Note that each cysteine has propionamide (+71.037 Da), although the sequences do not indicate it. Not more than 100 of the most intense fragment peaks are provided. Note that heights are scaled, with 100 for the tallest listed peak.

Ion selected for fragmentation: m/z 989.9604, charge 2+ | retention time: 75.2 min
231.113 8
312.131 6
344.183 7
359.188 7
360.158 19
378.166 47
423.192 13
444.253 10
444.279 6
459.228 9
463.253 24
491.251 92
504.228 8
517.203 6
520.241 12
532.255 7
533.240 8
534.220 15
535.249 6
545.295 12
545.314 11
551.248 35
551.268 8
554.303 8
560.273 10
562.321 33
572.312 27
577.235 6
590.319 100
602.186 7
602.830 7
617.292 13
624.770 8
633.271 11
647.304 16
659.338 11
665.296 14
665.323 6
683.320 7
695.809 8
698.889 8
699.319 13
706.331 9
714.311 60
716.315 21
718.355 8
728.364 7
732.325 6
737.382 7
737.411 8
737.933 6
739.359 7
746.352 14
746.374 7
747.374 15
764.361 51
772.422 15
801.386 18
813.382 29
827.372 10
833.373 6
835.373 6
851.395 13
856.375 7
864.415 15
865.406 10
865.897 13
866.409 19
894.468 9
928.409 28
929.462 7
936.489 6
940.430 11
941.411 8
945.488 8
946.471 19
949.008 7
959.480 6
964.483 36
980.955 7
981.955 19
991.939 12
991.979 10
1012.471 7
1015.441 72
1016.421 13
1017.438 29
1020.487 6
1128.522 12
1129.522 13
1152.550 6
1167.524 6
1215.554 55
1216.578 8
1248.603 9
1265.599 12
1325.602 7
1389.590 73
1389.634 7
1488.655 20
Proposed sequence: FTELVCSLSDVYQM[Oxidation]EK [99%]
PTMs: oxidation on M14 | Elemental formula: C86H135N19O30S2 | Mass error: -0.1 ppm | Share of listed intensity explained: 61% | Cleavages seen: 12 of 15 | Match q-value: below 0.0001 | Protein: Protein-tyrosine kinase 2-beta (PTK2B, Q14289) | Taxon: Homo sapiens
Interpreted peaks: 231.113 (b_2-H2O+), 344.183 (internal TEL), 360.158 (b_3-H2O+), 378.166 (b_3+), 423.192 (y_3+), 463.253 (a_4+), 491.251 (b_4+), 533.240 (y_4-H2O+), 534.220 (y_4-NH3+), 551.248 (y_4+), 562.321 (a_5+), 572.312 (b_5-H2O+), 590.319 (b_5+), 714.311 (y_5+), 746.352 (b_6-H2O+), 764.361 (b_6+), 801.386 (y_13++), 813.382 (y_6+), 833.373 (b_7-H2O+), 851.395 (b_7+), 865.897 (y_14++), 928.409 (y_7+), 936.489 (a_8+), 946.471 (b_8-H2O+), 964.483 (b_8+), 980.955 (prec-H2O++), 1015.441 (y_8+), 1128.522 (y_9+), 1129.522 (y_9+ 13C), 1215.554 (y_10+), 1265.599 (b_11+), 1325.602 (y_11-CH4SO+), 1389.590 (y_11+), 1488.655 (y_12+)

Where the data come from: The sample analysed here came from Homo sapiens. Recorded for this sample: material: cerebral cortex; clinical group: chronic traumatic encephalopathy; extract: sarkosyl-insoluble fraction. Digestion protease: trypsin. Data acquired on timsTOF Pro.